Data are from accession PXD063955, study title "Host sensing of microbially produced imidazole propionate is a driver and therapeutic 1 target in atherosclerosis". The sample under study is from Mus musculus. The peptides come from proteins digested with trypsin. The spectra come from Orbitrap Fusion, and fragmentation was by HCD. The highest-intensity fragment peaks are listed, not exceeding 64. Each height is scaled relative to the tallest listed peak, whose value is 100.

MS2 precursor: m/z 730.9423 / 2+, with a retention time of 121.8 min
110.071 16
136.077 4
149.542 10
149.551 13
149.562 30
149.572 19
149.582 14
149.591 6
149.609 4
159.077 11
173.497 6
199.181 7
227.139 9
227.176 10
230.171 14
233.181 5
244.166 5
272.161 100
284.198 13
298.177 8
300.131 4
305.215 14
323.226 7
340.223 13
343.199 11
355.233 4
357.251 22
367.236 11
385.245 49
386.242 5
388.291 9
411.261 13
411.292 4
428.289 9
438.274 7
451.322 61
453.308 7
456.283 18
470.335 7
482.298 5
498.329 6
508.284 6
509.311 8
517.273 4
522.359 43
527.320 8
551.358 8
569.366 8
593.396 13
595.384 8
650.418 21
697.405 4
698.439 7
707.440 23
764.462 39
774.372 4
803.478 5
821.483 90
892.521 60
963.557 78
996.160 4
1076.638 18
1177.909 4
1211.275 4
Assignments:
y1	451.322
y2	522.359
y3	593.396
y4	650.418
y5	707.440
y6	764.462
y7	821.483
y8	892.521
y9	963.557
y10	1076.638
b2	159.077
b3	272.161
b4	385.245
b5	498.329
b6	569.366
b4-18	367.236
b6-18	551.358
a3	244.166
a4	357.251
a5	470.335
int. LL-28	199.181
int. LL	227.176
int. GLL	284.198
whole tag	305.215
Candidate: TGLLIAAGGGGAAK[TMTpro]
Match confidence: 99%
Formula: C58[13C]7H114N16[15N]2O19
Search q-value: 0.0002
From protein: Guanine nucleotide-exchange factor SEC12 (Preb, Q9WUQ2)
Protein's organism: Mus musculus
Observed mass: 1459.870 Da
Order taken from the database: T1-G2